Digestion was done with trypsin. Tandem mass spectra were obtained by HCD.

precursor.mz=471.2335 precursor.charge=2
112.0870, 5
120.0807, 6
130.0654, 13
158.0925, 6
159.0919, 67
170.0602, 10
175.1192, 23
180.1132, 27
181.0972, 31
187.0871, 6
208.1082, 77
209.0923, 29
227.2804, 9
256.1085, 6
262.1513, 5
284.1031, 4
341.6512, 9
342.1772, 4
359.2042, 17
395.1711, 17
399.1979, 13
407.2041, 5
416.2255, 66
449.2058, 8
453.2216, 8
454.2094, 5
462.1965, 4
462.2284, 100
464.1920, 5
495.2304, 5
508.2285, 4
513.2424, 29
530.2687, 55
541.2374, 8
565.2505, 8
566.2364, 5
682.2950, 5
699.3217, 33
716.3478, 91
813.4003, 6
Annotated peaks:
ion	m/z
Imm-R-NH3	112.09
y1-NH3	158.09
Imm-W	159.09
y1	175.12
b2-H2O	208.11
b2-NH3	209.09
y2	262.15
y3-NH3	342.18
y3	359.20
b3-NH3	395.17
y4-NH3	399.20
y7++	407.20
y4	416.23
prec-H2O++	462.23
b4-H2O	508.23
y5-NH3	513.24
y5	530.27
b5-H2O	565.25
b5-NH3	566.24
y6-NH3	699.32
y6	716.35
y7	813.40
Assignment: QPWNGPSR (prob. 99%)
Mods: none | Formula: C41H60N14O12 | Error: +1.0 ppm | Explained intensity: 80% | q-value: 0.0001 | Residues whose order the peaks leave open: none